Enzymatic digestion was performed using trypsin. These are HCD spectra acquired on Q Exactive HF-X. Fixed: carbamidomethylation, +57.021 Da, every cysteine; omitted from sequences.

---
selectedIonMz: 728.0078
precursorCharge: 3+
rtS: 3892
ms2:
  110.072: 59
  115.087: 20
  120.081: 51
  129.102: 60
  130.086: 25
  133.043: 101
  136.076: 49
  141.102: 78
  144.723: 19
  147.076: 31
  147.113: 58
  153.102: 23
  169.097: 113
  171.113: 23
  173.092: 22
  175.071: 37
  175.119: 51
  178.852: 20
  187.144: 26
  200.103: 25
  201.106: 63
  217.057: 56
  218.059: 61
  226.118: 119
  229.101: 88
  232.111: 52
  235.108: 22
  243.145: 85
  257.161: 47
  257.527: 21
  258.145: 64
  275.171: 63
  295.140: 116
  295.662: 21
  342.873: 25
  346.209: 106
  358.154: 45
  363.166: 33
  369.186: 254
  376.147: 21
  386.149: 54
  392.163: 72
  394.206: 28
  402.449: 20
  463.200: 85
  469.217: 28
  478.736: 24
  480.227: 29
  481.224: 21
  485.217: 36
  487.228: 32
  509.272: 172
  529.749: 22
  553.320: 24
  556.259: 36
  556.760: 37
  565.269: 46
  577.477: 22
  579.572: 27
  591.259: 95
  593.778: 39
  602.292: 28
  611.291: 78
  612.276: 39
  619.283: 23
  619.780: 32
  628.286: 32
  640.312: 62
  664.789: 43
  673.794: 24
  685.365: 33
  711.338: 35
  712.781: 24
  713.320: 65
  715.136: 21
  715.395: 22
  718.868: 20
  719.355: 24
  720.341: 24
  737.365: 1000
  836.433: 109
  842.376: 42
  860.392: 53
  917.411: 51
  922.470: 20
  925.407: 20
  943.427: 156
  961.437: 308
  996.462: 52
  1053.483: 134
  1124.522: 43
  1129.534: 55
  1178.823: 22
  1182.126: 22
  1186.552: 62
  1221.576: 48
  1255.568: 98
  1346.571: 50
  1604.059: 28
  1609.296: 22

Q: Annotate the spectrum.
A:
immonium H	110.072
immonium F	120.081
y1-H2O	129.102
y1-NH3	130.086
immonium C(cam)	133.043
immonium Y	136.076
int PA-CO	141.102
a2	147.076
y1	147.113
int PA	169.097
b2	175.071
int AQ	200.103
int PM-CO	201.106
int GC	218.059
int PAG	226.118
int PM	229.101
int YA	235.108
y2-H2O	257.161
y2-NH3	258.145
y2	275.171
y3	346.209
int YAQ	363.166
y6^2	369.186
b4	376.147
int PAGC	386.149
int PMY	392.163
int PMYA	463.200
b9^2	481.224
int PAGCV	485.217
int HTFT	487.228
y4	509.272
b10^2	529.749
b11-H2O^2	556.259
b11-H2O^2 13C	556.760
b11^2	565.269
int PMYAQ	591.259
b12^2	593.778
y11^2	611.291
b6	612.276
y5	640.312
b13-H2O^2	664.789
b13^2	673.794
b7	713.320
y6-NH3	720.341
y6	737.365
y7	836.433
b8-H2O	842.376
b8	860.392
b9-H2O	943.427
b9	961.437
y8	996.462
y9	1053.483
y10	1124.522
b11	1129.534
b12	1186.552
y11	1221.576
b13	1346.571

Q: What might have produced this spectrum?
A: SSNSVHTFTPAGCVPMYAQK (prob. 0.99)